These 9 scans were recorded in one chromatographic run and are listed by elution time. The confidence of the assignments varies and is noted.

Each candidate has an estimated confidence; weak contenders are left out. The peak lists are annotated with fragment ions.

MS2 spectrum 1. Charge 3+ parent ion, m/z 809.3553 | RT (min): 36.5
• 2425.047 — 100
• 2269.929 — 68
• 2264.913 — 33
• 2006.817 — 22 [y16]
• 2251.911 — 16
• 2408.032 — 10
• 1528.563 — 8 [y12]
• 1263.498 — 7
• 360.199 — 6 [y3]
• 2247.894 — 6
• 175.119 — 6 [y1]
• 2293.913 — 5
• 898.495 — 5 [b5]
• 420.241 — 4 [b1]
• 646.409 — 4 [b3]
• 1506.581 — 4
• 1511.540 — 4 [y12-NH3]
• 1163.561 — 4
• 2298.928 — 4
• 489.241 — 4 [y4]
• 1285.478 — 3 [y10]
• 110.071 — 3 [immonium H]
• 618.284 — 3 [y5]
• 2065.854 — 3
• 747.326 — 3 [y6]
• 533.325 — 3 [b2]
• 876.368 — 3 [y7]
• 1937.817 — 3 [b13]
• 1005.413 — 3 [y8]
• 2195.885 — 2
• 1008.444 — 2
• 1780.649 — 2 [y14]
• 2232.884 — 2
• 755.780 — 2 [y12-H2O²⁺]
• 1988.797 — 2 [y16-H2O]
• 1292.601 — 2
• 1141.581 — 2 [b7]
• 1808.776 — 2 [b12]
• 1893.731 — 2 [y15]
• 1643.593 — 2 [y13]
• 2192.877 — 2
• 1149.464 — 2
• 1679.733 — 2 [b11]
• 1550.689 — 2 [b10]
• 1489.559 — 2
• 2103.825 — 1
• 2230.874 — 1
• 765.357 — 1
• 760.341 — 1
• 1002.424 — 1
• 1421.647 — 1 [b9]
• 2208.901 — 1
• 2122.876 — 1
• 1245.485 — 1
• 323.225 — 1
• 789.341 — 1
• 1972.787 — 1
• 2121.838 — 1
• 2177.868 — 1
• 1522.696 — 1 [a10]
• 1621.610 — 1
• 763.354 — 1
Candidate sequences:
* (tmtpro)-DLIHDQDEEEEEEEGQR with a sodium ion in place of a proton (+21.982 Da) (unlocalised) [high, 90%]
Protein: NSFL1 cofactor p47 (Nsfl1c, O35987)
Location: 77-93
Precursor neutral mass: 2425.044 Da

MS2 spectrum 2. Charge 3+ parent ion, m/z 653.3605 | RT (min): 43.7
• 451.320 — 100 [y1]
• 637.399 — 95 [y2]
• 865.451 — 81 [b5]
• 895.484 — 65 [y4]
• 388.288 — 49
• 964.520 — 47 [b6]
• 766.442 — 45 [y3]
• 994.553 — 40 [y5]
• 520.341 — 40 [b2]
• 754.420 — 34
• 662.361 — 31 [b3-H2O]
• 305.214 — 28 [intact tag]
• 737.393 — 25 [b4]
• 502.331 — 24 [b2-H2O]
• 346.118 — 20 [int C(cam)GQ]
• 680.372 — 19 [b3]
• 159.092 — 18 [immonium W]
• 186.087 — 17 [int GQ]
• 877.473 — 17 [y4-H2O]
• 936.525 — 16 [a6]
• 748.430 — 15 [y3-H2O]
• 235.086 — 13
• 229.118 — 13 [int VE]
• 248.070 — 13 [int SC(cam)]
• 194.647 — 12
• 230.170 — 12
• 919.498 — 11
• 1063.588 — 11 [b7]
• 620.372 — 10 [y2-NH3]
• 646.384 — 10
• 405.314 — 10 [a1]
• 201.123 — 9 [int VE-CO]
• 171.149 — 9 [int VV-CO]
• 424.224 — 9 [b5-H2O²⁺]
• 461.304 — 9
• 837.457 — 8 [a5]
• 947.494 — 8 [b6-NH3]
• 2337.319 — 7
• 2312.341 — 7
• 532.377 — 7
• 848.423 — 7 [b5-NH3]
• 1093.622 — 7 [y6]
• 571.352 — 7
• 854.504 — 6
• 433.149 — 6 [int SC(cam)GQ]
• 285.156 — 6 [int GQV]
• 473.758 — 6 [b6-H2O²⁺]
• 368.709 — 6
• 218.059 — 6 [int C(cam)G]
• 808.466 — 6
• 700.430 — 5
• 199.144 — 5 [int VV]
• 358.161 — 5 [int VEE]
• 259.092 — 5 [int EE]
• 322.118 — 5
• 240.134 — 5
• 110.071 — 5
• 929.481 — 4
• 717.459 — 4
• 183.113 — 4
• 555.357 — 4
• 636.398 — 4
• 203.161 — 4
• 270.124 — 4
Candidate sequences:
* K(tmtpro)SC(cam)GQVVEEWK(tmtpro) [high, 85%]
* (tmtpro)-KSC(cam)GQVVEEWK(tmtpro) [very low, 10%]
PTMs: a TMTpro tag on K1, carbamidomethylation on C3 and a TMTpro tag on K11
Protein: Sodium/potassium-transporting ATPase subunit beta-2 (Atp1b2, P13638)
Location: 8-18
Precursor neutral mass: 1957.060 Da

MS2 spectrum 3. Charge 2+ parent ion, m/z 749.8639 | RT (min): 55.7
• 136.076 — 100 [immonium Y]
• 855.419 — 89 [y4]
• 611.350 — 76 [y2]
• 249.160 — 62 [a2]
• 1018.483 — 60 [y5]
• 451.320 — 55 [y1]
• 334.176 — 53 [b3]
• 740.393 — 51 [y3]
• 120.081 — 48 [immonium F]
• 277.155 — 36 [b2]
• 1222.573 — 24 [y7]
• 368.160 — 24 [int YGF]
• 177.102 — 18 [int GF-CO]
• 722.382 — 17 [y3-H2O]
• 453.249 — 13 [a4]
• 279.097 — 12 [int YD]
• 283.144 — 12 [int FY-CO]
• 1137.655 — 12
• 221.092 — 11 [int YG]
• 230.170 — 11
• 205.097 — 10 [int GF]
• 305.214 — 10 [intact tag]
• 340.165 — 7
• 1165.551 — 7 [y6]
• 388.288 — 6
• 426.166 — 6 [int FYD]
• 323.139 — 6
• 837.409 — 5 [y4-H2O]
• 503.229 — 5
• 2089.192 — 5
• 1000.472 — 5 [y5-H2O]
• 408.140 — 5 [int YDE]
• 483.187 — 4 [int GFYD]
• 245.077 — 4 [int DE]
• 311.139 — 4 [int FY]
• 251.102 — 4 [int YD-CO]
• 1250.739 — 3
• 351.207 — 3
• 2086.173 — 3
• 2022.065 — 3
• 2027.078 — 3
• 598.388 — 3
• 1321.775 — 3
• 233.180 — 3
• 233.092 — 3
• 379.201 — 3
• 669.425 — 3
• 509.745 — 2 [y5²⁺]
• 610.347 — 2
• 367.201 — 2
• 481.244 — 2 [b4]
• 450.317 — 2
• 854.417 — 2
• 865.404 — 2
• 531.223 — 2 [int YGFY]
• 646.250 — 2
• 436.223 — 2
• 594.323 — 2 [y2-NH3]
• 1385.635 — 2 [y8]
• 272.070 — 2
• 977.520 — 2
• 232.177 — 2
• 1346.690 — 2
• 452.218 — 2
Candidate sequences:
* IYGFYDEC(cam)K(tmtpro) [very high, 99%]
PTMs: carbamidomethylation on C8 and a TMTpro tag on K9
Precursor neutral mass: 1497.713 Da

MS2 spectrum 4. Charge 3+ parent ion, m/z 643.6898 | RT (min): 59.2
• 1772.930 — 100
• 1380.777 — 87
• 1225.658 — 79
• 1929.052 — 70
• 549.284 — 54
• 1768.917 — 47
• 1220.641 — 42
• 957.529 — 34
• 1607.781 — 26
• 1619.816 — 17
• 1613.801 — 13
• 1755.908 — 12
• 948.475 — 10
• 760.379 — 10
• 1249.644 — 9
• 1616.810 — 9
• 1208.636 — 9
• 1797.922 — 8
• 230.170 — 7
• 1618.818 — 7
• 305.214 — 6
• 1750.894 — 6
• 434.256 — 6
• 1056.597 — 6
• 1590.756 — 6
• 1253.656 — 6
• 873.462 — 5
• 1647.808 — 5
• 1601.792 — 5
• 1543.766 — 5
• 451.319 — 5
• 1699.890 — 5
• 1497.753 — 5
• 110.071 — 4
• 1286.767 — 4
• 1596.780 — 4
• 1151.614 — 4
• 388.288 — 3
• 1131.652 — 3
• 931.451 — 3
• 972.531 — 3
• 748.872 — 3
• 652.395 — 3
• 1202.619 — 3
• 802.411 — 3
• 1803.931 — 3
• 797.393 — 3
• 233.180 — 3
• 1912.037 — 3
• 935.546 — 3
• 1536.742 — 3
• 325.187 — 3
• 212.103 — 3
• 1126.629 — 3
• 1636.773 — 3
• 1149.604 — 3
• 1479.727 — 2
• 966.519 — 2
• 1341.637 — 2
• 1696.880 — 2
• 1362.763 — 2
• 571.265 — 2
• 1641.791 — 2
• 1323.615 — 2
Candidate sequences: unassigned
Precursor neutral mass: 1928.048 Da

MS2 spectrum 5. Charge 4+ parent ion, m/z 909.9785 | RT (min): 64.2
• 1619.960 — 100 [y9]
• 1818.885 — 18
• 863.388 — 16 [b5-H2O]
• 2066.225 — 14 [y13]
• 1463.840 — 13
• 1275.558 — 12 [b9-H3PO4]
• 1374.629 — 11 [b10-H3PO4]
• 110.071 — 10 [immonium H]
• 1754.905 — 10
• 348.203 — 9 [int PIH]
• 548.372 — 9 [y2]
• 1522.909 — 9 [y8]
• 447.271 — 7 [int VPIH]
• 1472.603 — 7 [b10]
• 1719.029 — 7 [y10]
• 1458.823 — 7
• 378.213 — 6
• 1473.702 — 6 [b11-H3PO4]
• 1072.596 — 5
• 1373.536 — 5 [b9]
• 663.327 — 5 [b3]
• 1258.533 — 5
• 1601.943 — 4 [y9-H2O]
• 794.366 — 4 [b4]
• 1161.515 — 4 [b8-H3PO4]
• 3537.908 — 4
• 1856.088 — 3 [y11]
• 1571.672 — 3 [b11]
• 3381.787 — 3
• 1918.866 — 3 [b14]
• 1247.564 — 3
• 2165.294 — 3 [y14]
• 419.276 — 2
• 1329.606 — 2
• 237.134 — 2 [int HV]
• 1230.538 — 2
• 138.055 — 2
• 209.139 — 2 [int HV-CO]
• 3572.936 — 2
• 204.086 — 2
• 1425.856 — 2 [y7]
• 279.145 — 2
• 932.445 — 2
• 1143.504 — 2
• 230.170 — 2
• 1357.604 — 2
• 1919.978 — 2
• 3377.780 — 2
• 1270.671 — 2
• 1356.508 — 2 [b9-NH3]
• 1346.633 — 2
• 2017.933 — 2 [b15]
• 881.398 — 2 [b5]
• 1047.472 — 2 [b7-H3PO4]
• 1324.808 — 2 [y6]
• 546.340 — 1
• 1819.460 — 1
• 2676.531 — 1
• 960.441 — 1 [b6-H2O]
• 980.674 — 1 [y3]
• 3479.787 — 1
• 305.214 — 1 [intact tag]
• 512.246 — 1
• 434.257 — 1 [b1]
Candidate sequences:
* (tmtpro)-ENDMSPS(ph)NNVVPIHVPPTTENK(tmtpro)PK(tmtpro) [low, 50%]
* (tmtpro)-ENDMS(ph)PSNNVVPIHVPPTTENK(tmtpro)PK(tmtpro) [low, 45%]
Protein: Ras-related protein Rab-11A (Rab11a, P62494)
Location: 186-209
Precursor neutral mass: 3635.885 Da

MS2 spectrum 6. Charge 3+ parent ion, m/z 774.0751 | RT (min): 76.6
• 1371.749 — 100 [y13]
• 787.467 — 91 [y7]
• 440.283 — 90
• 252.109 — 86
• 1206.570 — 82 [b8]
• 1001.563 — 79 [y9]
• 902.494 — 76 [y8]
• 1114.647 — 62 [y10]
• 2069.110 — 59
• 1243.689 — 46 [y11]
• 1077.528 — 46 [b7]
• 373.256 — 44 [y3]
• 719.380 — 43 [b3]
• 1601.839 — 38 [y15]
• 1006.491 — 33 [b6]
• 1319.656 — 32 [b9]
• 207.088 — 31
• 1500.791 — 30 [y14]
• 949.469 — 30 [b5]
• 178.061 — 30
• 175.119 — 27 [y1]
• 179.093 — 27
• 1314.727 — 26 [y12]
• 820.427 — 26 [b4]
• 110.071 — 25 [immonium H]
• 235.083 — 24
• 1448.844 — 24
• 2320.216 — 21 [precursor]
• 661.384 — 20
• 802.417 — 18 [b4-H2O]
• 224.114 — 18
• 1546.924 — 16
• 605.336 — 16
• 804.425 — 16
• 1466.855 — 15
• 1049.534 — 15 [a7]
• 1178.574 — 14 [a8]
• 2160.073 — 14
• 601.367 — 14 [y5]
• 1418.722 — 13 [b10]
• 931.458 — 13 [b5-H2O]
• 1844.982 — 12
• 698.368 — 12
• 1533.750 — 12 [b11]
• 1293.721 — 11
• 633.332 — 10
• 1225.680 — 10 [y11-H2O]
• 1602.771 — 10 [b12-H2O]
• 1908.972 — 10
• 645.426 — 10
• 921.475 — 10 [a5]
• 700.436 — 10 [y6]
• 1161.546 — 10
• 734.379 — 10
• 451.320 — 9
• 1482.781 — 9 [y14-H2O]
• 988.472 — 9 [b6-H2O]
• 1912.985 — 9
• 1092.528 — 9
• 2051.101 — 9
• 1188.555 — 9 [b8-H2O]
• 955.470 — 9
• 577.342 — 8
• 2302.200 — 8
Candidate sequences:
* (tmtpro)-GH(cam)YTEGAELVDSVLDVVR [moderate, 70%]
Precursor neutral mass: 2319.203 Da

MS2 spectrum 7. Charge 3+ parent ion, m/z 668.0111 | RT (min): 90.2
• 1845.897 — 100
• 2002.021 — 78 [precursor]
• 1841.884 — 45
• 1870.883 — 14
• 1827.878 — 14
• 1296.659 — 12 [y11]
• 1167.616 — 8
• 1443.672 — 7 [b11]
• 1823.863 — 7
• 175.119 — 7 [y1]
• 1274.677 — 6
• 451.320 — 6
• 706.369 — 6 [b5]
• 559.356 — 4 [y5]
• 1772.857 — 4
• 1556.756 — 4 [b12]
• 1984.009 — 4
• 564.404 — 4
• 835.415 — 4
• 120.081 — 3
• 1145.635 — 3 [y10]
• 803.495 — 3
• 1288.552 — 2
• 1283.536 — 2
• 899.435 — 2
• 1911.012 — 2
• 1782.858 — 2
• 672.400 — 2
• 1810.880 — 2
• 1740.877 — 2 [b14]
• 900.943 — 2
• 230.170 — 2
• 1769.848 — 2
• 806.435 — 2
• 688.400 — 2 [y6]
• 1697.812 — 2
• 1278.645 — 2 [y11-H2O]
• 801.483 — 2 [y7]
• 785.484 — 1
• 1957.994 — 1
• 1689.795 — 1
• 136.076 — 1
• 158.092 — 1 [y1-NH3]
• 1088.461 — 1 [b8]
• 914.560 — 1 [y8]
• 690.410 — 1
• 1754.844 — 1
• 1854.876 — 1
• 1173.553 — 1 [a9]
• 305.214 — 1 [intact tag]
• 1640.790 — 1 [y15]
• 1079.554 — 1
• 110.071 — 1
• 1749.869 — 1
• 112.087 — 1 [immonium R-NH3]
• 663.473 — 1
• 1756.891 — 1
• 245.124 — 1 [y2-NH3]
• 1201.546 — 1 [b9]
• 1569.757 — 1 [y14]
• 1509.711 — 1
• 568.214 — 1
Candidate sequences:
* (tmtpro)-GAGTDEAC(cam)LIEILASR, carrying a sodium ion in place of a proton (+21.982 Da) at an undetermined site [high, 90%]
Precursor neutral mass: 2001.011 Da

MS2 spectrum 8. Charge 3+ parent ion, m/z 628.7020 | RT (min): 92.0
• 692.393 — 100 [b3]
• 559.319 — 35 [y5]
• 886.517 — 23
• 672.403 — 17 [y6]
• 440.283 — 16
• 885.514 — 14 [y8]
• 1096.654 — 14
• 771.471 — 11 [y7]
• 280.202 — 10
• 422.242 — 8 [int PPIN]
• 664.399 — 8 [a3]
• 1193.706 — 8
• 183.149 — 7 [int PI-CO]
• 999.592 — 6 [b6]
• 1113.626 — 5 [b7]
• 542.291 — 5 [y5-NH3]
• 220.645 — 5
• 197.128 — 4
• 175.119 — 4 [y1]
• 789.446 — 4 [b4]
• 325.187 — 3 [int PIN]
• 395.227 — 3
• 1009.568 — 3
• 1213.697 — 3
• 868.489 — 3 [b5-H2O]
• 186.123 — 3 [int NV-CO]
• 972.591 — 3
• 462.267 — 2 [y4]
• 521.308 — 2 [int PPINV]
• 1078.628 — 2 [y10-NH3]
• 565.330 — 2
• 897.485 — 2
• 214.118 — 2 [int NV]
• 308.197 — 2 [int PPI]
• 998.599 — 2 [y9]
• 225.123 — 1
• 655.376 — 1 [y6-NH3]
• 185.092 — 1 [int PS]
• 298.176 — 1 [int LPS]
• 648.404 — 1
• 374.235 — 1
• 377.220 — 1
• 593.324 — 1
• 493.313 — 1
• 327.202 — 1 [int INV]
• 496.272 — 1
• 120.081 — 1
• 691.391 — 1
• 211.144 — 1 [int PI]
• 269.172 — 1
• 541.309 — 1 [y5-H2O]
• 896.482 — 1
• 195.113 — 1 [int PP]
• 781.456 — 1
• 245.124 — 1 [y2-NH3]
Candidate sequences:
* (tmtpro)-Q(-nh3)IYPPINVLPSLSR [moderate, 70%]
Precursor neutral mass: 1883.084 Da

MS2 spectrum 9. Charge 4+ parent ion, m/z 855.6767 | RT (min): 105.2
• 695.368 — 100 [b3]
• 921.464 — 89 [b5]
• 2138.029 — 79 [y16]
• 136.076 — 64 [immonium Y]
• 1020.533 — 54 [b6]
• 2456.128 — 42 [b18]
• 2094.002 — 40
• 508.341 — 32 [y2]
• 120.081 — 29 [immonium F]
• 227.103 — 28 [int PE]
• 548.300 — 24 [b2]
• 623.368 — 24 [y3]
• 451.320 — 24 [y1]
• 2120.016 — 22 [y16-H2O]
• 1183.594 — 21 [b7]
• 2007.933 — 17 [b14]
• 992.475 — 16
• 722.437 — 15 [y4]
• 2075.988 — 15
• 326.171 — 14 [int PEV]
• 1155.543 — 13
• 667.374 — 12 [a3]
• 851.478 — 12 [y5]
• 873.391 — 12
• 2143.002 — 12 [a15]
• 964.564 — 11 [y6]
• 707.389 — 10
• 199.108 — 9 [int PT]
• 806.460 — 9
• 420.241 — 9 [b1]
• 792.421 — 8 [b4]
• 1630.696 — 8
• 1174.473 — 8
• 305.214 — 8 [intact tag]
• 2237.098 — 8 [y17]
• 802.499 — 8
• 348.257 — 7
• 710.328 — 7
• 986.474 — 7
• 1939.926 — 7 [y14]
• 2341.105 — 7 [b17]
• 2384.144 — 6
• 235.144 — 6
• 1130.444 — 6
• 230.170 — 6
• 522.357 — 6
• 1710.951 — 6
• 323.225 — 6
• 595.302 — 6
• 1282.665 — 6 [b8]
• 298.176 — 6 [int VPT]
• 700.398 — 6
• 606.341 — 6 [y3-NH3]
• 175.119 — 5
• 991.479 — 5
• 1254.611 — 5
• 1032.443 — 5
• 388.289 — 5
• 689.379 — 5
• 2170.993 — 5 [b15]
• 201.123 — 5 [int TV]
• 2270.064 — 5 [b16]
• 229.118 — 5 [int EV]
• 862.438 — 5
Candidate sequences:
* (tmtpro)-DQFPEVYVPTVFENYVADIEVDGK(tmtpro) and a calcium ion in place of two protons (+37.947 Da), position not fixed by the fragments [high, 90%]
Precursor neutral mass: 3418.678 Da

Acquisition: The sample analysed here came from Rattus norvegicus. Sample conditions: material: hippocampus; time: young adult (8 weeks old at start); tmt mix: ethanol gavage and water gavage rats; fraction: 21. Peptides were produced with trypsin as the protease. Spectrometer: Q Exactive HF.